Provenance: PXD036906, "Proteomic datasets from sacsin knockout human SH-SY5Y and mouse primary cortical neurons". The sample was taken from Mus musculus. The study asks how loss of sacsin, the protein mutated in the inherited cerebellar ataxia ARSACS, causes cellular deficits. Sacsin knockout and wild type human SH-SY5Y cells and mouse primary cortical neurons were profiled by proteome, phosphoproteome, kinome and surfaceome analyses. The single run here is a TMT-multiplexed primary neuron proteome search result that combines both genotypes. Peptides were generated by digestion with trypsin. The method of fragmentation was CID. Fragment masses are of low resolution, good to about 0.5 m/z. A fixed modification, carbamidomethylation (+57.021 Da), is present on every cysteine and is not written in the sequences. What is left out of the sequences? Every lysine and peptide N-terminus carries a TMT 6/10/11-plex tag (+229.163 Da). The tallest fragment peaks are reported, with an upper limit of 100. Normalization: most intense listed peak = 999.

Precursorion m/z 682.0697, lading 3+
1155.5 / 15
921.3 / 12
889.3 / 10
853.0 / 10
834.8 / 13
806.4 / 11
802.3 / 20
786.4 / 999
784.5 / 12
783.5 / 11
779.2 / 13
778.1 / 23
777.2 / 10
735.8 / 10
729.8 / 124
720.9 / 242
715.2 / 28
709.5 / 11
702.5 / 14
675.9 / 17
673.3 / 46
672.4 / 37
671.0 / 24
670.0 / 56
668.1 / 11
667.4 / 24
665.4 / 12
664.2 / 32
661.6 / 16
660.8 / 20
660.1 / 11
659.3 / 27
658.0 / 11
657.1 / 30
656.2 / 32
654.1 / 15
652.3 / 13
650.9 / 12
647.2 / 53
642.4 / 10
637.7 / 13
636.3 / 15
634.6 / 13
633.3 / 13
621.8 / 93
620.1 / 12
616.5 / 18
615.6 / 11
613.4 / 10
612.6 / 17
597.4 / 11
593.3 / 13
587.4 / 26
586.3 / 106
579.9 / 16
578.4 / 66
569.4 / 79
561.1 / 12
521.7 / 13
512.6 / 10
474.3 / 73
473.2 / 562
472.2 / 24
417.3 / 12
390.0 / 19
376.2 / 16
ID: LEEQVLTISSEIPK (firm, 99%)
Modified residues: only the fixed ones | Calculated monoisotopic mass: 2043.1869 Da | Mass error: +0.2 ppm | Backbone bonds with an ion: 5 of 13 | From protein: RAD50-interacting protein 1 (Rint1, Q8BZ36) | Protein's organism: Mus musculus | Observed mass: 2043.187 Da
Peaks accounted for: [(473.2, "y2"), (586.3, "y3"), (472.2, "b2"), (578.4, "b8++"), (621.8, "b9++"), (729.8, "b11++"), (786.4, "b12++"), (656.2, "b10-H2O++"), (720.9, "b11-H2O++"), (474.3, "y2 iso1"), (587.4, "y3 iso1")]